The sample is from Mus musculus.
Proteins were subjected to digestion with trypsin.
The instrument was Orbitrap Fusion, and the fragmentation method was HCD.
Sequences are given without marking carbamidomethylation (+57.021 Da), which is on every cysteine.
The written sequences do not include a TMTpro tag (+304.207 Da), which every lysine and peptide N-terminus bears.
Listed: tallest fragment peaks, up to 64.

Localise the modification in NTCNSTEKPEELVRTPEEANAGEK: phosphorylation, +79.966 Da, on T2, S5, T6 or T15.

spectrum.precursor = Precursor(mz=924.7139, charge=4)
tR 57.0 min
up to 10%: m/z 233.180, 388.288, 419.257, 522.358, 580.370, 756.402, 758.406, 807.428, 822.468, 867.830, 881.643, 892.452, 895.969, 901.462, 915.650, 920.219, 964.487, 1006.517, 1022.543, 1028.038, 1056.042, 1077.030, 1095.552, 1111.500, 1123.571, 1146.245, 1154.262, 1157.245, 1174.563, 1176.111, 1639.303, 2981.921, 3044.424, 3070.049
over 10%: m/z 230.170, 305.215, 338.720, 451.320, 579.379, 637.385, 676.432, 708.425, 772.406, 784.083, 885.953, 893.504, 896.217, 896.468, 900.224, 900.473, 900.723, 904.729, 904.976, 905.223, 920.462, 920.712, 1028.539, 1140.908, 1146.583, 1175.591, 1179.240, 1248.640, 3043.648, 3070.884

With the modification on T15 there is a fit to b8++ at 772.406, y16++ at 1077.030 and b7+ at 1111.500; with it on T6 there is not. Localization to T15 is in line with b8++ at 772.406, y16++ at 1077.030 and b7+ at 1111.500; localization to S5 is not. Fits T15, not T2: b8++ at 772.406, y16++ at 1077.030 and b7+ at 1111.500. The modification is placed on T15, which gives NTCNSTEKPEELVRT[Phospho]PEEANAGEK.

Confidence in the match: secure, 99%
Labelled peaks: 900.473: parent-H3PO4++++ isotope | 900.723: parent-H3PO4++++ 2nd isotope | 1248.640: y9+ | 900.224: parent-H3PO4++++ | 772.406: b8++ | 451.320: y1+ | 920.712: parent-NH3++++ isotope | 637.385: y3+ | 305.215: whole tag | 1028.539: y16-H3PO4++ isotope | 920.462: parent-NH3++++ | 893.504: y6+ | 708.425: y4+ | 1111.500: b7+ | 1028.038: y16-H3PO4++ | 822.468: y5+ | 1022.543: y7+ | 920.219: parent-H2O++++ | 419.257: b1+ | 1077.030: y16++ | 1006.517: b12++ | 756.402: b14+++ | 1639.303: y23++ | 580.370: y2+ | 1056.042: b13++